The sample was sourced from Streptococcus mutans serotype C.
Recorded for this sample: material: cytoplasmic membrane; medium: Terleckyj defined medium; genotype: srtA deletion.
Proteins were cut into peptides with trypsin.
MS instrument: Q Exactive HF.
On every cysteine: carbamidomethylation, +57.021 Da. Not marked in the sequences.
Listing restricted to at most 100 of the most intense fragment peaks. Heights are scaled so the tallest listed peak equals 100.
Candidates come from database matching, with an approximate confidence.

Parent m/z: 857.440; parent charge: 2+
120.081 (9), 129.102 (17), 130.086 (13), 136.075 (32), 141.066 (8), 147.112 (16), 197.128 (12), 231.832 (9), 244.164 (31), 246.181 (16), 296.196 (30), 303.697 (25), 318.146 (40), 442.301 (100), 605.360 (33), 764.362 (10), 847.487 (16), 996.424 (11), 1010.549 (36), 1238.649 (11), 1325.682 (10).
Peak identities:
mz,ion
147.112,y1
246.181,y2
442.301,y4
605.360,y5
847.487,y7
1010.549,y8
1238.649,y10
1325.682,y11
318.146,b3
996.424,b9
129.102,y1-H2O
130.086,y1-NH3
197.128,internal-PV
296.196,internal-PVV
136.075,Y immonium
Peptide call: LGM(ox)ASDLYEIYPVVK
Confidence: very high
Molecular formula: C79H124N16O24S
Calculated mass: 1712.8695 Da
Species: Streptococcus mutans
Stretches of unproven order: L1-M3, D6-L7, P12-V13